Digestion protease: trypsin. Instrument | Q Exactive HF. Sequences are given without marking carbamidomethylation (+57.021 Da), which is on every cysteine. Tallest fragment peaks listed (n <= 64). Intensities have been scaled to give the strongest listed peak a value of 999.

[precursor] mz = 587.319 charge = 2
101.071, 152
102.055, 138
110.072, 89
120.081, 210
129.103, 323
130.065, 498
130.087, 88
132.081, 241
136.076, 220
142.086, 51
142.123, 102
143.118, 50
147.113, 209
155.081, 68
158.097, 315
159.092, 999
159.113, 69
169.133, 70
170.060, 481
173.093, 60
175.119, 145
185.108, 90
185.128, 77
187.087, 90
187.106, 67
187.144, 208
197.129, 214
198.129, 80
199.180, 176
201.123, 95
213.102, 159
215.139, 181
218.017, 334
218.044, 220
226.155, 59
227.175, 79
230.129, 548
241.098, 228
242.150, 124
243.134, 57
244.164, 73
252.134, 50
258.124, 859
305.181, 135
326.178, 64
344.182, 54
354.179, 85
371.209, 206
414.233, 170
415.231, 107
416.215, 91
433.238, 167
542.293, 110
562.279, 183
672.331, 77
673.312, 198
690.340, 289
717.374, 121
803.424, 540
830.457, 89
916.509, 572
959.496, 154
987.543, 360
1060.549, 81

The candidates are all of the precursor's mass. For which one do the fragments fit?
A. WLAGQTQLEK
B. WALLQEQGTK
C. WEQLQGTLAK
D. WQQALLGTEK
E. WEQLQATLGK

Answer: B
Matched b and y ions per candidate: 4 for A, 10 for B, 2 for C, 2 for D and 2 for E.

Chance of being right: 99%
Peak labels: 159.092 [imm. W], 258.124 [b2], 916.509 [y8], 230.129 [a2], 803.424 [y7], 987.543 [y9], 129.103 [y1-H2O], 690.340 [y6], 147.113 [y1], 371.209 [b3], 673.312 [y6-NH3], 562.279 [y5], 199.180 [internal-LL-CO], 433.238 [y4], 101.071 [imm. Q], 102.055 [imm. E], 305.181 [y3], 242.150 [internal-LQ], 415.231 [y4-H2O], 416.215 [y4-NH3], 130.087 [y1-NH3], 227.175 [internal-LL], 672.331 [y6-H2O], 185.128 [internal-AL]